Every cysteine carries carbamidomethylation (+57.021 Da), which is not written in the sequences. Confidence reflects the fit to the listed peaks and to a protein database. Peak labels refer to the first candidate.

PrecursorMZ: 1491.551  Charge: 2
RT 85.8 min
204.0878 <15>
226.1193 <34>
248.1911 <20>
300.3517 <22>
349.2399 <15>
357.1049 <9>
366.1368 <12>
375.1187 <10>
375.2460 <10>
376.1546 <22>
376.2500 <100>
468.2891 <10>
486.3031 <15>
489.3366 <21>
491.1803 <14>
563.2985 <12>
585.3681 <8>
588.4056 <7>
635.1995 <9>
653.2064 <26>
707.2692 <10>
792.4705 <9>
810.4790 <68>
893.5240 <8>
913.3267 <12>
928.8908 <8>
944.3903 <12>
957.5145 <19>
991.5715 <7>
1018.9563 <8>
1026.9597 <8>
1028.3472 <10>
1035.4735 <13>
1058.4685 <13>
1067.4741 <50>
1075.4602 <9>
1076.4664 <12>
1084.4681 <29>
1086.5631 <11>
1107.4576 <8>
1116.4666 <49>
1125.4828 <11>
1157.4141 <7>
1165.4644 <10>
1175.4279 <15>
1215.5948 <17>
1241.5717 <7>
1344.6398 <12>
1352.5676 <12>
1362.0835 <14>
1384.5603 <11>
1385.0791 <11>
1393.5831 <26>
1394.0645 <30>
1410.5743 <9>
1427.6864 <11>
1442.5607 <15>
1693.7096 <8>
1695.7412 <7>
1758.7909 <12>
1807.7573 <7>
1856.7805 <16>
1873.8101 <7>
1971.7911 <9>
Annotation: 248.19 is y2 +PK[Label:2H(4)] | 349.24 is y3 +T | 486.30 is y4 +H | 585.37 is y5 +V | 810.48 is y7 +PQ | 957.51 is y8 +M[Oxidation] | 1086.56 is y9 +E | 1215.59 is y10 +E | 1344.64 is y11 +E | 1165.46 is y18 2+ | 375.12 is b4 | 653.21 is b6 +YD | 913.33 is b8 +PY | 1028.35 is b9 +D | 1175.43 is b10 +F | 468.29 is y4-H2O | 792.47 is y7-H2O | 893.52 is y8-CH4SO | 1427.69 is y12-H3PO4 | 1856.78 is y15-H3PO4 | 928.89 is y15-H3PO4 2+ | 1971.79 is y16-H3PO4 | 1116.47 is y18-H3PO4 2+ | 357.10 is b4-H2O | 635.20 is b6-H2O | 1157.41 is b10-H2O | 1442.56 is precursor-H3PO4 2+ | 376.15 is int. YDP | 491.18 is int. DPYD | 563.30 is int. PQVHT
Suggested sequence: DGDSYDPYDFS[Phospho]DT[Phospho]EEEM[Oxidation]PQVHTPK[Label:2H(4)]
Estimated probability: 0.99
Modifications: phosphorylation on S11, phosphorylation on T13, oxidation on M17 and a SILAC label on K24
Chemical formula: C120H166[2H]4N28O55P2S
Order taken from the database: D1-S4, Y5-D6, P7-Y8, S11-T13, P18-Q19, P23-K24

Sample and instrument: Sample organism: Homo sapiens. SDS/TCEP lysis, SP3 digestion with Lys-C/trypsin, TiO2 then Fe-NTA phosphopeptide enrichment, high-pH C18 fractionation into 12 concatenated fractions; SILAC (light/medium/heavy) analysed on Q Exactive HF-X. Experimental condition: strain: Jurkat (CD22BBz CAR clone) co-incubated with NALM6; material: cells; time: 15 min co-incubation; extract: phosphopeptides (TiO2 and Fe-NTA enrichment); fraction: high pH fraction 6. The sample was digested using trypsin. Recorded with HCD fragmentation (instrument: Q Exactive HF-X).